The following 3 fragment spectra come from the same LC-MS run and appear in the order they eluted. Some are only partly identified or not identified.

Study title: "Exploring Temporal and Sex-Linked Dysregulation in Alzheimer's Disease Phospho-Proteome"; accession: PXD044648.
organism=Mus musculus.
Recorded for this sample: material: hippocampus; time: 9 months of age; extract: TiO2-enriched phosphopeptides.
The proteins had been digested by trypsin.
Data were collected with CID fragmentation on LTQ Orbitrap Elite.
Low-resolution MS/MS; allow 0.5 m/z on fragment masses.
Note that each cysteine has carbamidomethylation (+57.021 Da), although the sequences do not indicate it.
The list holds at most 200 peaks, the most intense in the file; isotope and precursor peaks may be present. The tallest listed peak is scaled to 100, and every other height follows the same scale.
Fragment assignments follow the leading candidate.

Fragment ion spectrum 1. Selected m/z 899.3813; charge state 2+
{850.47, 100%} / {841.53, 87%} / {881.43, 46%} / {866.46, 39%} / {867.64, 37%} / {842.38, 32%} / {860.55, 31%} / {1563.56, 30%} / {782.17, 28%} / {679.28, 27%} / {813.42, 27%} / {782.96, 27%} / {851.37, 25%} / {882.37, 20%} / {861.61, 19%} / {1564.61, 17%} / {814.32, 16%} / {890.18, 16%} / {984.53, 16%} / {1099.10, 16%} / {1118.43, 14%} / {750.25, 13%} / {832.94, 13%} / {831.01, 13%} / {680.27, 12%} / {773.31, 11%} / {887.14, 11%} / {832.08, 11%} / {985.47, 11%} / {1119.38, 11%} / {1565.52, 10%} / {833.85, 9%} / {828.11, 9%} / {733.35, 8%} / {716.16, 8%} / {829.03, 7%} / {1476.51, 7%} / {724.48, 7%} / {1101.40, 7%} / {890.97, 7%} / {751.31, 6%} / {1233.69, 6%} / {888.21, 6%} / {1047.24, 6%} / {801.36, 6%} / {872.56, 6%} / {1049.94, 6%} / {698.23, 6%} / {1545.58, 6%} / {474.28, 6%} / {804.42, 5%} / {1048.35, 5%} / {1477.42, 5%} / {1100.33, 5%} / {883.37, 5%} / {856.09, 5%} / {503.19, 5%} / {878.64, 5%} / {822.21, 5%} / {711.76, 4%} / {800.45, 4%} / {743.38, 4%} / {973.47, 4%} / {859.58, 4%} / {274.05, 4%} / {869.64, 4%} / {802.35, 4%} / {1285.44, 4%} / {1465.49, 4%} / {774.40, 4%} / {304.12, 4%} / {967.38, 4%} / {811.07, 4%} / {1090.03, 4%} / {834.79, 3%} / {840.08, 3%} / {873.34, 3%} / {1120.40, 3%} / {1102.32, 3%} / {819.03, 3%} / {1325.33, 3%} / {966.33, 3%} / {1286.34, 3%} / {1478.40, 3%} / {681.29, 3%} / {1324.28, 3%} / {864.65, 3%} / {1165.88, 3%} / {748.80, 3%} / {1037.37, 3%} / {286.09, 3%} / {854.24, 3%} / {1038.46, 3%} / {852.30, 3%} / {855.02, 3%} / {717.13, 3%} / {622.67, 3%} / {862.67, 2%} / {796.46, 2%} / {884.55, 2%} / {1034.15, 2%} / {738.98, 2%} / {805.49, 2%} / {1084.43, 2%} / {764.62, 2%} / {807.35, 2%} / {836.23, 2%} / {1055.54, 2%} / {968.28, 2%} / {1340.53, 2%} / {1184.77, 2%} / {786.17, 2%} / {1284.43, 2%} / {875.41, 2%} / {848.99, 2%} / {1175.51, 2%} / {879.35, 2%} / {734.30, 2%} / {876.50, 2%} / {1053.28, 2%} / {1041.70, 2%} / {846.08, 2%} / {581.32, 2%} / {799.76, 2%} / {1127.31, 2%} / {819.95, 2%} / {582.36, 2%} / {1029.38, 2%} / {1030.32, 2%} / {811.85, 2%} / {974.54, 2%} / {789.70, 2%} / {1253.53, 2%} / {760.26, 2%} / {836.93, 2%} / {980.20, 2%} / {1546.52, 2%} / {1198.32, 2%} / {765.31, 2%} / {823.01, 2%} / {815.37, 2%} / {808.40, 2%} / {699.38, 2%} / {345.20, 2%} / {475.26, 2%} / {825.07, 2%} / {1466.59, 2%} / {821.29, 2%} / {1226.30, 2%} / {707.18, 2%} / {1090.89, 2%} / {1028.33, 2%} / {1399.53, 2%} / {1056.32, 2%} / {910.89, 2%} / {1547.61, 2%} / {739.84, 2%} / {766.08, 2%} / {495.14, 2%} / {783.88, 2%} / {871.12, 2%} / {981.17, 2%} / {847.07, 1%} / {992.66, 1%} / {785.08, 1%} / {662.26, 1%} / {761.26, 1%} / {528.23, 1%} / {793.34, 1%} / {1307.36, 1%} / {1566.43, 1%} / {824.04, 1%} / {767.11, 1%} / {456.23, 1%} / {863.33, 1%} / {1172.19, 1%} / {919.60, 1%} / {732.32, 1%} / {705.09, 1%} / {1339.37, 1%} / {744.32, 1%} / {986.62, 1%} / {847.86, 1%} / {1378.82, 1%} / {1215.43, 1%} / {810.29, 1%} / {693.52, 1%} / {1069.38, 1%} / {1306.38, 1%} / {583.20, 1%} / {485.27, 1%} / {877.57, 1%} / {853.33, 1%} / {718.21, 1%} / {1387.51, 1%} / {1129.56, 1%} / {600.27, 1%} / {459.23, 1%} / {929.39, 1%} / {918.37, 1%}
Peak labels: 850.47 prec-H3PO4^2+; 1563.56 y15; 782.17 y16-H3PO4^2+ or y15^2+; 813.42 b8-H3PO4; 1564.61 y15 isotope; 890.18 prec-H2O^2+; 984.53 y10; 831.01 y16^2+; 773.31 y15-H2O^2+; 985.47 y10 isotope; 733.35 y15-H3PO4^2+; 1545.58 y15-H2O; 474.28 y4; 800.45 y8; 743.38 y7; 304.12 b3-H2O; 1037.37 b10-H2O; 1055.54 b10; 1546.52 y15-H2O isotope; 475.26 y4 isotope; 528.23 b5-H3PO4; 744.32 y7 isotope
Best match: HPSHS[Phospho]TSPSGPGDEVAR (confidence 0.50) or HPSHSTS[Phospho]PSGPGDEVAR (confidence 0.35) or HPS[Phospho]HSTSPSGPGDEVAR (confidence 0.05)
The fragments leave the site open.
Taxon: Mus musculus

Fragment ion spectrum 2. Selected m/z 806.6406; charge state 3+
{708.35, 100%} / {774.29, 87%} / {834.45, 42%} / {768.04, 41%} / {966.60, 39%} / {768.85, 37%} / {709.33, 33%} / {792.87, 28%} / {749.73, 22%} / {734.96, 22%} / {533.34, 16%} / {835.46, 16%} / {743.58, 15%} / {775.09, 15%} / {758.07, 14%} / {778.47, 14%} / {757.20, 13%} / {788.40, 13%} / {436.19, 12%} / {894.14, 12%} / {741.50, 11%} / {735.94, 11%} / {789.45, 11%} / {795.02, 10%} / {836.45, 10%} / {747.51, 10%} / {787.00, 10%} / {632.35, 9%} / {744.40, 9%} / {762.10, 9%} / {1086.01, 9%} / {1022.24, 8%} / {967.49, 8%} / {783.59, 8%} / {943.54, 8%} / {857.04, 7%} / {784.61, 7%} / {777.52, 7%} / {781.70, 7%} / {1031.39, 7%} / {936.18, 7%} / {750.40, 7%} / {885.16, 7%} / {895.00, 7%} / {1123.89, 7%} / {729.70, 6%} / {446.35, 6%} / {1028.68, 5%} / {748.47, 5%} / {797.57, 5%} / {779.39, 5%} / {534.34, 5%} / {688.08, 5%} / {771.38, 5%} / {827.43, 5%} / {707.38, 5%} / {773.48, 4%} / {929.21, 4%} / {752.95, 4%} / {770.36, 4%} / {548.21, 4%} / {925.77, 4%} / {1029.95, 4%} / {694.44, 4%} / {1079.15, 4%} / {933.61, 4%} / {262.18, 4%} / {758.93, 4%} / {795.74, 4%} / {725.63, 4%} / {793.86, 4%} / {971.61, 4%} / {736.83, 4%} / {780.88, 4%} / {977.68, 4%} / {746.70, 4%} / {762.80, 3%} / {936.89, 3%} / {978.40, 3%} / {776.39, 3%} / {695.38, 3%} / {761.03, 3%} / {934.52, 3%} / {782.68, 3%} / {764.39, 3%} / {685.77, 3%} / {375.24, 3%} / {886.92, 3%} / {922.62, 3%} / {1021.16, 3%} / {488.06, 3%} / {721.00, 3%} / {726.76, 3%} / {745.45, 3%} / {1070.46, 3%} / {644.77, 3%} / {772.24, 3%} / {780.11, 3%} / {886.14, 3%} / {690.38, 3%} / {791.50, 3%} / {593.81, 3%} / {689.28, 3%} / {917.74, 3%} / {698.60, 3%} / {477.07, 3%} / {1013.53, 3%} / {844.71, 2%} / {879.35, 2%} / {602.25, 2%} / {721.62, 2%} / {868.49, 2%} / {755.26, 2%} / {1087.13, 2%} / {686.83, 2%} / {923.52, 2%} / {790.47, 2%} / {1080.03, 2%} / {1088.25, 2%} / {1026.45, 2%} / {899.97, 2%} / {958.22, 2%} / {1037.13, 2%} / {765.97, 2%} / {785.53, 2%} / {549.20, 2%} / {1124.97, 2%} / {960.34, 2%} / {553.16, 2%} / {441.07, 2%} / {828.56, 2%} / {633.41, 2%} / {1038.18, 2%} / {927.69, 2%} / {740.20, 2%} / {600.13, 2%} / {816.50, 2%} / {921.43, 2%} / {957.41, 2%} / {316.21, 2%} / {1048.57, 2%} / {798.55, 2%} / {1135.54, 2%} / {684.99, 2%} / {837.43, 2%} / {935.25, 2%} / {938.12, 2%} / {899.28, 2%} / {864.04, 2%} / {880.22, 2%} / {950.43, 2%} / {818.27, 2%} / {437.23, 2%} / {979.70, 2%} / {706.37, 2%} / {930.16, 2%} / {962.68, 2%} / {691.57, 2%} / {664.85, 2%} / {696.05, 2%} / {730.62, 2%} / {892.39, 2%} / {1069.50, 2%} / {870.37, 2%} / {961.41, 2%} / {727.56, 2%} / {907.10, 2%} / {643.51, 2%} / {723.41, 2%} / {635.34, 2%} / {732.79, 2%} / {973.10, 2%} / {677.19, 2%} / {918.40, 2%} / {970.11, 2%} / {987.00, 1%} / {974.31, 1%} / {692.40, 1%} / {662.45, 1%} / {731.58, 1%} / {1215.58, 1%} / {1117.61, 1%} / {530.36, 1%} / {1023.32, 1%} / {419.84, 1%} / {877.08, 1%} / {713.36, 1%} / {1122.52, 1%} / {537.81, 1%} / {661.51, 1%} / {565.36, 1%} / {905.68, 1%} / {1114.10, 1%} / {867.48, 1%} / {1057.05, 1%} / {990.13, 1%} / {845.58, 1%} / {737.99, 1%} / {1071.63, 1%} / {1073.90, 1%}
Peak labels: 774.29 prec-H3PO4^3+; 834.45 y8; 768.04 y15-H3PO4^2+; 792.87 b14^2+; 533.34 y5; 835.46 y8 isotope; 743.58 b13^2+ or b14-H3PO4^2+; 894.14 b16^2+ or b17-H3PO4^2+; 747.51 y7; 632.35 y6; 1086.01 y20^2+; 1022.24 b19^2+; 446.35 y4; 748.47 y7 isotope; 534.34 y5 isotope; 548.21 b5; 1029.95 b20-H3PO4^2+; 262.18 y2; 375.24 y3; 477.07 b4; 633.41 y6 isotope
Best match: SCDNAS[Phospho]AKSS[Phospho]DSDVSDVSAISR (confidence 0.40) or SCDNAS[Phospho]AKSSDS[Phospho]DVSDVSAISR (confidence 0.30) or SCDNAS[Phospho]AKS[Phospho]SDSDVSDVSAISR (confidence 0.20)
The fragments leave the site open.
Taxon: Mus musculus

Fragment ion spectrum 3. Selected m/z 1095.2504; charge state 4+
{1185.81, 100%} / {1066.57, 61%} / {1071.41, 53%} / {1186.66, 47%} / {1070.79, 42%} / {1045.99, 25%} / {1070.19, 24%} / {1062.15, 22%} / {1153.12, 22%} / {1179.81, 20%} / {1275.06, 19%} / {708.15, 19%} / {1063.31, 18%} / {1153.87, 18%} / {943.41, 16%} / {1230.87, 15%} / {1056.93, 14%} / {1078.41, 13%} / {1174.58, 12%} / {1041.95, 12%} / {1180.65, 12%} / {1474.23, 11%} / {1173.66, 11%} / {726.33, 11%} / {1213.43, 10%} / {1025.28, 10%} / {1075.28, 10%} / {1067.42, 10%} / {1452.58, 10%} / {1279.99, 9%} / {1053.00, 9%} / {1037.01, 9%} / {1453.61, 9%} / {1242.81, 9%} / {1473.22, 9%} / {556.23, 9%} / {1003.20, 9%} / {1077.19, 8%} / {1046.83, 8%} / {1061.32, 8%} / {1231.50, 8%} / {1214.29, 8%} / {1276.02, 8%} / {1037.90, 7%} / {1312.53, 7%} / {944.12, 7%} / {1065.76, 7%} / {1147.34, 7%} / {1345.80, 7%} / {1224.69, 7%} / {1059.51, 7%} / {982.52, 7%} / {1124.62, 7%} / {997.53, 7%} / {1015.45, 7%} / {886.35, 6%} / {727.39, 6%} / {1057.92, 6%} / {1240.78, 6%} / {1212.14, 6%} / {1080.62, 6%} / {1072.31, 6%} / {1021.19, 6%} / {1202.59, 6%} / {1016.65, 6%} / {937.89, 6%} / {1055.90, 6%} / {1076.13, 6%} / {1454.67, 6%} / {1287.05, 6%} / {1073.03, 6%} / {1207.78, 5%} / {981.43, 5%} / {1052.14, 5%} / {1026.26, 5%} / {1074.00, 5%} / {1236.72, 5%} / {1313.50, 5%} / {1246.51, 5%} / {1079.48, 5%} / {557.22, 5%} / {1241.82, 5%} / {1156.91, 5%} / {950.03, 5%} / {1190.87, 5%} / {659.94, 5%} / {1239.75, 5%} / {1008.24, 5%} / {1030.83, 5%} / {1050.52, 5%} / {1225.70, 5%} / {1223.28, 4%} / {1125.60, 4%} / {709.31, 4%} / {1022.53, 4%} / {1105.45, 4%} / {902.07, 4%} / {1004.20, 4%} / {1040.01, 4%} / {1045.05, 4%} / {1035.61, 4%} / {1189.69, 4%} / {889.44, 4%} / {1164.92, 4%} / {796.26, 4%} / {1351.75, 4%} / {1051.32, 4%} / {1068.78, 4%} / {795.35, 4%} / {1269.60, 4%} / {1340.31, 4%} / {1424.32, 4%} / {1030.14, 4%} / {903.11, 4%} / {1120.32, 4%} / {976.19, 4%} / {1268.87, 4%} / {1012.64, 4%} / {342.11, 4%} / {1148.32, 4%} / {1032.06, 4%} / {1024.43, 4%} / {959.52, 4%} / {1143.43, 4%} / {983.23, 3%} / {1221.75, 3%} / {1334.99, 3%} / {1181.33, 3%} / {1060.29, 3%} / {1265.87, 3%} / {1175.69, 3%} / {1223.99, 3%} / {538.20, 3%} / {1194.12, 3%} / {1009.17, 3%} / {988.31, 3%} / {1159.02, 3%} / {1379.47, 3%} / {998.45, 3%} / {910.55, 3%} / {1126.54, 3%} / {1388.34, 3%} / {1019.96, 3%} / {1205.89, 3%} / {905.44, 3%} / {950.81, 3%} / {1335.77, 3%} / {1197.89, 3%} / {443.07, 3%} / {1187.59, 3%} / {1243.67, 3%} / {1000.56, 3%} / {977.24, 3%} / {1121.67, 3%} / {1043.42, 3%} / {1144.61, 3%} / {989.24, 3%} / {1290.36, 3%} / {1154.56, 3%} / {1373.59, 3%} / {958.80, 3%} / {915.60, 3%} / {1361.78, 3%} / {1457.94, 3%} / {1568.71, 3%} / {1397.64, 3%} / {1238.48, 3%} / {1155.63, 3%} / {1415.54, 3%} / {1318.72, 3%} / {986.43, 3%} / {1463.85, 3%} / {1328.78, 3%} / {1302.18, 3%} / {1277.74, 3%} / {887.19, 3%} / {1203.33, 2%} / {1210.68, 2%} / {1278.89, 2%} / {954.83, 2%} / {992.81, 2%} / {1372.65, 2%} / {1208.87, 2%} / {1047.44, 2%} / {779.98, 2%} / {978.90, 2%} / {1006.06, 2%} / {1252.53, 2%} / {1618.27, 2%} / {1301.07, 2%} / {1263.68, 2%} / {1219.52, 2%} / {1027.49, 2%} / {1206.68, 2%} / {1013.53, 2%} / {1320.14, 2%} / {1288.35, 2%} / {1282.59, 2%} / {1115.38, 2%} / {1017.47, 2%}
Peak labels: 1185.81 y32^3+; 1070.79 prec-H3PO4^4+; 1056.93 b19-NH3^2+ or b19-H2O^2+; 1173.66 y21^2+; 726.33 b7-H3PO4; 1025.28 y27^3+ or y18^2+; 1452.58 y13; 1453.61 y13 isotope; 1242.81 y11 or y34-NH3^3+; 1473.22 y26^2+; 1015.45 y9; 886.35 y8; 727.39 b7-H3PO4 isotope; 1143.43 y10; 1144.61 y10 isotope; 887.19 y8 isotope
Best match: T[Phospho]PEDISTPPEGTKPCLQTPVTSERGS[Phospho]PIVQEPEEASEPK (confidence 0.20) or TPEDIST[Phospho]PPEGTKPCLQTPVTSERGS[Phospho]PIVQEPEEASEPK (confidence 0.10) or TPEDIS[Phospho]TPPEGTKPCLQTPVTSERGS[Phospho]PIVQEPEEASEPK (confidence 0.10) or TPEDISTPPEGT[Phospho]KPCLQTPVTSERGS[Phospho]PIVQEPEEASEPK (confidence 0.05)
The fragments leave the site open.